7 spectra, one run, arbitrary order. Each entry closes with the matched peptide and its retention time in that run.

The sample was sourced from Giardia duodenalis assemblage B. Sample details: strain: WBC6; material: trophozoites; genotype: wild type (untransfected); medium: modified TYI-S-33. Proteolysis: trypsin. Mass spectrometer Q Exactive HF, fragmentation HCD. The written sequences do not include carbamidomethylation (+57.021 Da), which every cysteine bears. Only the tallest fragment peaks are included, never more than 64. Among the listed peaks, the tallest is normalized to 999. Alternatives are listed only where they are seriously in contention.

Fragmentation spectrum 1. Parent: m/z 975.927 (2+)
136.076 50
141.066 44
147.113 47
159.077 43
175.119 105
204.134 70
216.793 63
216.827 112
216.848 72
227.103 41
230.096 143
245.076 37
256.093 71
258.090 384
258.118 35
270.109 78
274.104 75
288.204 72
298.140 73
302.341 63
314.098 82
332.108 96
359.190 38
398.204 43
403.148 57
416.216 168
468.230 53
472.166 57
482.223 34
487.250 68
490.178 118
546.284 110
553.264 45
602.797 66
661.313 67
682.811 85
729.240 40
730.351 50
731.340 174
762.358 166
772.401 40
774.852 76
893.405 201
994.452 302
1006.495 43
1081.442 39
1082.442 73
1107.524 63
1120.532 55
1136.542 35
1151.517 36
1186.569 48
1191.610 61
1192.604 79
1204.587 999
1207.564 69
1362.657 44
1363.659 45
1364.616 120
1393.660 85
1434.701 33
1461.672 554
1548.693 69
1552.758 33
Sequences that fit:
1) ASEDSPCPLTMTDEELR: 0.99
Explained peaks:
136.076 50 ?
141.066 44 b2-H2O
147.113 47 ?
159.077 43 b2
175.119 105 y1
204.134 70 ?
216.793 63 ?
216.827 112 ?
216.848 72 ?
227.103 41 ?
230.096 143 int. PC-CO
245.076 37 int. ED
256.093 71 ?
258.090 384 int. PC
258.118 35 ?
270.109 78 b3-H2O
274.104 75 ?
288.204 72 y2
298.140 73 ?
302.341 63 ?
314.098 82 int. SED-H2O
332.108 96 int. SED
359.190 38 ?
398.204 43 ?
403.148 57 b4
416.216 168 ?
468.230 53 int. PCPL
472.166 57 b5-H2O
482.223 34 ?
487.250 68 ?
490.178 118 b5
546.284 110 y4
553.264 45 ?
602.797 66 y10++
661.313 67 y5
682.811 85 y11++
729.240 40 ?
730.351 50 ?
731.340 174 y12++
762.358 166 y6
772.401 40 ?
774.852 76 y13++
893.405 201 y7
994.452 302 y8
1006.495 43 ?
1081.442 39 ?
1082.442 73 ?
1107.524 63 y9
1120.532 55 ?
1136.542 35 ?
1151.517 36 ?
1186.569 48 y10-H2O
1191.610 61 ?
1192.604 79 ?
1204.587 999 y10
1207.564 69 ?
1362.657 44 ?
1363.659 45 ?
1364.616 120 y11
1393.660 85 ?
1434.701 33 ?
1461.672 554 y12
1548.693 69 y13
1552.758 33 ?
RT (min): 36.2

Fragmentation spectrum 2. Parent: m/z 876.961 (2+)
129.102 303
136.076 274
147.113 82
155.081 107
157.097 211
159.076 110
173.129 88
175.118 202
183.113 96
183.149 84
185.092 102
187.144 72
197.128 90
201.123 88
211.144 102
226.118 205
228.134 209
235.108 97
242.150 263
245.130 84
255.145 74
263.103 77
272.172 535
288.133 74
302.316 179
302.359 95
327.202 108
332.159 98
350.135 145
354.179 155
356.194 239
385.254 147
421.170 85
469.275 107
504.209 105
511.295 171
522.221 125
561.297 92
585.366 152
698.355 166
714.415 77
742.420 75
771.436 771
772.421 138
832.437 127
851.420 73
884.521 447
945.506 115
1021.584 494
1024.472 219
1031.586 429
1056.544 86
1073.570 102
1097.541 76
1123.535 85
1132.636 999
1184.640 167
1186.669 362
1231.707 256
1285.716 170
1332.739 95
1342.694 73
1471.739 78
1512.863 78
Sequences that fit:
1) ASFDTVTFLGETVIPR: 0.99
Explained peaks:
129.102 303 ?
136.076 274 ?
147.113 82 ?
155.081 107 ?
157.097 211 ?
159.076 110 b2
173.129 88 int. TV-CO
175.118 202 y1
183.113 96 int. TV-H2O
183.149 84 int. IP-CO
185.092 102 ?
187.144 72 ?
197.128 90 ?
201.123 88 int. TV
211.144 102 int. IP
226.118 205 ?
228.134 209 ?
235.108 97 int. SF
242.150 263 ?
245.130 84 ?
255.145 74 y2-NH3
263.103 77 int. FD
272.172 535 y2
288.133 74 b3-H2O
302.316 179 ?
302.359 95 ?
327.202 108 ?
332.159 98 ?
350.135 145 int. SFD
354.179 155 ?
356.194 239 ?
385.254 147 y3
421.170 85 b4
469.275 107 ?
504.209 105 b5-H2O
511.295 171 ?
522.221 125 b5
561.297 92 ?
585.366 152 y5
698.355 166 ?
714.415 77 y6
742.420 75 ?
771.436 771 y7
772.421 138 ?
832.437 127 y15-H2O++
851.420 73 ?
884.521 447 y8
945.506 115 ?
1021.584 494 ?
1024.472 219 ?
1031.586 429 y9
1056.544 86 ?
1073.570 102 ?
1097.541 76 ?
1123.535 85 ?
1132.636 999 y10
1184.640 167 ?
1186.669 362 ?
1231.707 256 y11
1285.716 170 ?
1332.739 95 y12
1342.694 73 ?
1471.739 78 ?
1512.863 78 ?
Probably mixed in: LQNLVIQLTEENLVK, charge 2, m/z 877.50; its peaks: y1 147.113, b2 242.150, b3 356.194, b4 469.275, y10 1186.669, y13 1512.863
RT (min): 53.4

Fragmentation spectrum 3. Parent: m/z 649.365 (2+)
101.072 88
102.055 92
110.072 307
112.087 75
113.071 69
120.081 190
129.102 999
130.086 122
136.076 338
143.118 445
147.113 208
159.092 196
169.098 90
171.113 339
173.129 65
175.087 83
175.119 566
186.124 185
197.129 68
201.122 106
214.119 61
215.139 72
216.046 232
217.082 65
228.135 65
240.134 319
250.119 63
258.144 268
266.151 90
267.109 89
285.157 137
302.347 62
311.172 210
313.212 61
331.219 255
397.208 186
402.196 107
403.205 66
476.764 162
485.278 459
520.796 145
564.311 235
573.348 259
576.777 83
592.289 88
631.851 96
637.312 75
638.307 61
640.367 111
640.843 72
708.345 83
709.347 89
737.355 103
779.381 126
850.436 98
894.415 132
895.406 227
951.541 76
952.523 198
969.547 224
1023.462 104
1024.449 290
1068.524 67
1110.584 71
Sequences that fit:
1) GISAPALDLERR: 0.99
Explained peaks:
101.072 88 ?
102.055 92 imm. E
110.072 307 ?
112.087 75 imm. R-NH3
113.071 69 ?
120.081 190 ?
129.102 999 ?
130.086 122 ?
136.076 338 ?
143.118 445 a2
147.113 208 ?
159.092 196 ?
169.098 90 int. AP
171.113 339 b2
173.129 65 int. IS-CO
175.087 83 ?
175.119 566 y1
186.124 185 ?
197.129 68 ?
201.122 106 int. IS
214.119 61 ?
215.139 72 ?
216.046 232 ?
217.082 65 ?
228.135 65 ?
240.134 319 b3-H2O
250.119 63 ?
258.144 268 b3
266.151 90 ?
267.109 89 ?
285.157 137 ?
302.347 62 ?
311.172 210 b4-H2O
313.212 61 y2-H2O
331.219 255 y2
397.208 186 int. PALD
402.196 107 ?
403.205 66 ?
476.764 162 y8-NH3++
485.278 459 y8++
520.796 145 y9++
564.311 235 y10++
573.348 259 y4
576.777 83 ?
592.289 88 ?
631.851 96 ?
637.312 75 ?
638.307 61 ?
640.367 111 ?
640.843 72 ?
708.345 83 ?
709.347 89 ?
737.355 103 ?
779.381 126 ?
850.436 98 ?
894.415 132 ?
895.406 227 ?
951.541 76 y8-H2O
952.523 198 y8-NH3
969.547 224 y8
1023.462 104 ?
1024.449 290 ?
1068.524 67 ?
1110.584 71 y10-NH3
RT (min): 32.0

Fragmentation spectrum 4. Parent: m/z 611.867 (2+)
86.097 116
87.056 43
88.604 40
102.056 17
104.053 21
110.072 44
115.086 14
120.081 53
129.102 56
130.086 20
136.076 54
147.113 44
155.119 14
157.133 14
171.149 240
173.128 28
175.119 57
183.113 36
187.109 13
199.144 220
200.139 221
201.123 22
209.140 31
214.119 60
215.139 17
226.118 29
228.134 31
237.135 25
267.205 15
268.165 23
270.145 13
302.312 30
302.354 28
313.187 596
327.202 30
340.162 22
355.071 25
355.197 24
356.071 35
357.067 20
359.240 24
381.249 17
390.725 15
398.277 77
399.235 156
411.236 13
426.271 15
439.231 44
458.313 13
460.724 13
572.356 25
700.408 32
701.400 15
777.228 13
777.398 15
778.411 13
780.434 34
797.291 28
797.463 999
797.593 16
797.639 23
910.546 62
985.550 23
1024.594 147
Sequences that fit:
1) VVNIPQNVLAR: 0.99
Explained peaks:
86.097 116 imm. L/I
87.056 43 imm. N
88.604 40 ?
102.056 17 ?
104.053 21 ?
110.072 44 ?
115.086 14 ?
120.081 53 ?
129.102 56 ?
130.086 20 ?
136.076 54 ?
147.113 44 ?
155.119 14 ?
157.133 14 ?
171.149 240 a2
173.128 28 ?
175.119 57 y1
183.113 36 ?
187.109 13 ?
199.144 220 b2
200.139 221 int. NI-CO
201.123 22 ?
209.140 31 ?
214.119 60 int. VN
215.139 17 ?
226.118 29 int. PQ
228.134 31 int. NI
237.135 25 ?
267.205 15 ?
268.165 23 ?
270.145 13 ?
302.312 30 ?
302.354 28 ?
313.187 596 b3
327.202 30 int. VNI
340.162 22 int. PQN
355.071 25 ?
355.197 24 ?
356.071 35 ?
357.067 20 ?
359.240 24 y3
381.249 17 ?
390.725 15 y7-NH3++
398.277 77 a4
399.235 156 y7++
411.236 13 ?
426.271 15 b4
439.231 44 int. PQNV
458.313 13 y4
460.724 13 ?
572.356 25 y5
700.408 32 y6
701.400 15 ?
777.228 13 ?
777.398 15 ?
778.411 13 ?
780.434 34 y7-NH3
797.291 28 ?
797.463 999 y7
797.593 16 ?
797.639 23 ?
910.546 62 y8
985.550 23 ?
1024.594 147 y9
RT (min): 35.5

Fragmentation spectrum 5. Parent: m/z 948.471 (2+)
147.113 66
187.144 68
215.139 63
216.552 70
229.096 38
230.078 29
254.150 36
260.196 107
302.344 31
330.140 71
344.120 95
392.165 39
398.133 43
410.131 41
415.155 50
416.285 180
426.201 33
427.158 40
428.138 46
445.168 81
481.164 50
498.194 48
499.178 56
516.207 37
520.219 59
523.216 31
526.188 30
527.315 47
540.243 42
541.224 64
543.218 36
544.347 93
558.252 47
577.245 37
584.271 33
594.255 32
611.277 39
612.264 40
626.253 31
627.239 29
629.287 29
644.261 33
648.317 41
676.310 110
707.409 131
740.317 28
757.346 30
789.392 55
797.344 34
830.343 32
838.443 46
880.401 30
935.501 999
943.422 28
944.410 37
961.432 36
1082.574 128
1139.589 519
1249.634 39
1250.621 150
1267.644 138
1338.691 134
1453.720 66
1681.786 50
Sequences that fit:
1) ITGGNDAQGFPMYQGVLK: 0.99
Explained peaks:
147.113 66 y1
187.144 68 a2
215.139 63 b2
216.552 70 ?
229.096 38 ?
230.078 29 int. ND
254.150 36 b3-H2O
260.196 107 y2
302.344 31 ?
330.140 71 int. TGGN
344.120 95 int. GGND
392.165 39 int. PMY
398.133 43 ?
410.131 41 ?
415.155 50 ?
416.285 180 y4
426.201 33 b5-NH3
427.158 40 ?
428.138 46 ?
445.168 81 ?
481.164 50 ?
498.194 48 ?
499.178 56 ?
516.207 37 ?
520.219 59 int. PMYQ
523.216 31 ?
526.188 30 ?
527.315 47 y5-NH3
540.243 42 b6-H2O
541.224 64 b6-NH3
543.218 36 ?
544.347 93 y5
558.252 47 b6
577.245 37 int. PMYQG
584.271 33 ?
594.255 32 ?
611.277 39 b7-H2O
612.264 40 b7-NH3
626.253 31 ?
627.239 29 ?
629.287 29 b7
644.261 33 ?
648.317 41 ?
676.310 110 int. PMYQGV
707.409 131 y6
740.317 28 b8-NH3
757.346 30 b8
789.392 55 ?
797.344 34 b9-NH3
830.343 32 ?
838.443 46 y7
880.401 30 ?
935.501 999 y8
943.422 28 b10-H2O
944.410 37 b10-NH3
961.432 36 b10
1082.574 128 y9
1139.589 519 y10
1249.634 39 ?
1250.621 150 y11-NH3
1267.644 138 y11
1338.691 134 y12
1453.720 66 y13
1681.786 50 y16
RT (min): 41.1

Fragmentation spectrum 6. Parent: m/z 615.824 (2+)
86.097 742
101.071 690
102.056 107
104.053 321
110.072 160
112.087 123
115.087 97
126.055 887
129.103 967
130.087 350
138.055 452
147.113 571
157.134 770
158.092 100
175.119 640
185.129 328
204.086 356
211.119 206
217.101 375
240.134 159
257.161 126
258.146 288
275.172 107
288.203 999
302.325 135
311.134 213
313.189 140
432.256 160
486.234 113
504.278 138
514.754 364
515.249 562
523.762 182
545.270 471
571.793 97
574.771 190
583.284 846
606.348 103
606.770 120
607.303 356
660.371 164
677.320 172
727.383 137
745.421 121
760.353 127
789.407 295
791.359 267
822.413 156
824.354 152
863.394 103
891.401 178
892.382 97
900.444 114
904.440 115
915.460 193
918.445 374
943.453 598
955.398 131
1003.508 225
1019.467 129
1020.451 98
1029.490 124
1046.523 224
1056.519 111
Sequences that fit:
1) AREEQISELR: 0.85
Explained peaks:
86.097 742 imm. L/I
101.071 690 imm. Q
102.056 107 imm. E
104.053 321 ?
110.072 160 ?
112.087 123 imm. R-NH3
115.087 97 ?
126.055 887 ?
129.103 967 ?
130.087 350 ?
138.055 452 ?
147.113 571 ?
157.134 770 ?
158.092 100 y1-NH3
175.119 640 y1
185.129 328 ?
204.086 356 ?
211.119 206 b2-NH3
217.101 375 ?
240.134 159 ?
257.161 126 ?
258.146 288 ?
275.172 107 ?
288.203 999 y2
302.325 135 ?
311.134 213 ?
313.189 140 ?
432.256 160 ?
486.234 113 b4
504.278 138 y4
514.754 364 ?
515.249 562 ?
523.762 182 ?
545.270 471 ?
571.793 97 y9-NH3++
574.771 190 ?
583.284 846 ?
606.348 103 ?
606.770 120 ?
607.303 356 ?
660.371 164 ?
677.320 172 ?
727.383 137 b6
745.421 121 y6
760.353 127 ?
789.407 295 ?
791.359 267 ?
822.413 156 ?
824.354 152 ?
863.394 103 ?
891.401 178 ?
892.382 97 ?
900.444 114 ?
904.440 115 ?
915.460 193 a8
918.445 374 ?
943.453 598 b8
955.398 131 ?
1003.508 225 y8
1019.467 129 ?
1020.451 98 ?
1029.490 124 ?
1046.523 224 ?
1056.519 111 ?
Probably mixed in: AIQEEIDREK, charge 2, m/z 615.82; its peaks: y1 147.113, b2 185.129, b3 313.189, y3 432.256, y5 660.371, y6 789.407
RT (min): 18.5

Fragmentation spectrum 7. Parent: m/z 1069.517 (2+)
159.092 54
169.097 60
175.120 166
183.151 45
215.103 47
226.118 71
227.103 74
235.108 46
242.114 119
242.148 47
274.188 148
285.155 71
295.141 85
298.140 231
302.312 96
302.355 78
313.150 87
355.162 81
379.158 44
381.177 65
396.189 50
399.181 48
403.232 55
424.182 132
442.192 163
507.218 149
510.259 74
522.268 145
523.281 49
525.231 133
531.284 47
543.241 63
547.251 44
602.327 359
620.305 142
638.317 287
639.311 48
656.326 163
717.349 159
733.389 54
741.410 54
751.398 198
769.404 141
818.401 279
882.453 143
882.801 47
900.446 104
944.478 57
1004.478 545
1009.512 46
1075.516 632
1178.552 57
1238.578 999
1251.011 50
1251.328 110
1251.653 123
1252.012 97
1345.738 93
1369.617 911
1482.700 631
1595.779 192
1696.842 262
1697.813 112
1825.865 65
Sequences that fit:
1) SGPAETLLMYAWTDAQEVR: 0.99
Explained peaks:
159.092 54 imm. W
169.097 60 int. PA
175.120 166 y1
183.151 45 ?
215.103 47 ?
226.118 71 int. GPA
227.103 74 ?
235.108 46 int. YA
242.114 119 b3
242.148 47 ?
274.188 148 y2
285.155 71 a4
295.141 85 b4-H2O
298.140 231 int. PAE
302.312 96 ?
302.355 78 ?
313.150 87 b4
355.162 81 int. GPAE
379.158 44 ?
381.177 65 ?
396.189 50 ?
399.181 48 ?
403.232 55 y3
424.182 132 b5-H2O
442.192 163 b5
507.218 149 ?
510.259 74 ?
522.268 145 ?
523.281 49 ?
525.231 133 b6-H2O
531.284 47 y4
543.241 63 b6
547.251 44 ?
602.327 359 y5
620.305 142 ?
638.317 287 b7-H2O
639.311 48 ?
656.326 163 b7
717.349 159 y6
733.389 54 ?
741.410 54 a8
751.398 198 b8-H2O
769.404 141 b8
818.401 279 y7
882.453 143 b9-H2O
882.801 47 ?
900.446 104 b9
944.478 57 ?
1004.478 545 y8
1009.512 46 ?
1075.516 632 y9
1178.552 57 ?
1238.578 999 y10
1251.011 50 ?
1251.328 110 ?
1251.653 123 ?
1252.012 97 ?
1345.738 93 ?
1369.617 911 y11
1482.700 631 y12
1595.779 192 y13
1696.842 262 y14
1697.813 112 ?
1825.865 65 y15
RT (min): 61.6